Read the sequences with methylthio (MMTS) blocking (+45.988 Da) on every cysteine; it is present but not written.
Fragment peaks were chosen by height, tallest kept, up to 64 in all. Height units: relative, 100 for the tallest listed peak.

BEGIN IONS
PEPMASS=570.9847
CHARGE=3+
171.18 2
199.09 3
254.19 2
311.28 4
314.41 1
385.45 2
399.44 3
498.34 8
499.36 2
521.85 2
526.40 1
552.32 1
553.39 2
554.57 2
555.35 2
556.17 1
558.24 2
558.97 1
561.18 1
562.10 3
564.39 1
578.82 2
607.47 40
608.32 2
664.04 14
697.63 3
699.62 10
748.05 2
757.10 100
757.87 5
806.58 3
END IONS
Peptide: VVDALGNPIDGKGALSGK
Conf.: 90%
Modified residues: none; Molecular formula: C74H127N21O25; Calculated monoisotopic mass: 1709.9312 Da; Share of listed intensity explained: 82%; Bond coverage: 6 of 17; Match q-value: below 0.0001; From protein: ATP synthase subunit alpha (BEMITA_LOCUS592, A0A9N9ZZH8)
Ion assignments: 521.85 (y(11)^2), 607.47 (y(13)^2), 664.04 (y(14)^2), 699.62 (y(15)^2), 757.10 (y(16)^2), 806.58 (y(17)^2), 199.09 (b(2)), 385.45 (b(4)), 498.34 (b(5)), 748.05 (y(16)-H2O^2), 499.36 (b(5) isotope)

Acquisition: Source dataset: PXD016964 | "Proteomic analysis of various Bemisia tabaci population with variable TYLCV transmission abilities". The sample comes from Bemisia tabaci. Sample conditions: material: whole adult insects; medium: cotton seedlings. Cleavage enzyme: trypsin. The measurements were made on LTQ Orbitrap Velos. Fragment m/z values are accurate only to about 0.5.